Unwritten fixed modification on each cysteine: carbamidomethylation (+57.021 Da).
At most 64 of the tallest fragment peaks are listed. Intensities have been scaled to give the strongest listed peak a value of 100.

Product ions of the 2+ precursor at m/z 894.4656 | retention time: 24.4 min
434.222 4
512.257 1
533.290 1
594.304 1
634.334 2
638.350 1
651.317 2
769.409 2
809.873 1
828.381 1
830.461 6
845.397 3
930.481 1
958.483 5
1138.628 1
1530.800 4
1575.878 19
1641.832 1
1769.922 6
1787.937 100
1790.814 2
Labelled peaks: y4 (434.22); y5 +V (533.29); y6 +T (634.33); y8 +PV (830.46); y14 (1530.80); b6 (651.32); b8 +GH (845.40); b9 +L (958.48); b16 (1641.83); b8-NH3 (828.38); a9 (930.48); precursor (1787.94)
Matches:
1. GSIQQHGHLPVTVTEGK | 90%
Formula: C77H126N24O25
Monoisotopic mass: 1786.9326 Da
Precursor mass error: -8.9 ppm
Backbone bonds with an ion: 8 of 16
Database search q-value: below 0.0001
Protein: Alpha-2-macroglobulin bait region domain-containing protein (GSONMT00031687001, A0A060WN38)
Position in protein: 509-525
Precursor neutral mass: 1786.917 Da
Order not fixed by the main ion series: G1-I3, Q4-H6, G7-H8, P10-V11, T14-G16

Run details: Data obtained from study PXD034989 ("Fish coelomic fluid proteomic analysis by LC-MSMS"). Digest: trypsin. Analysis was carried out on timsTOF Pro.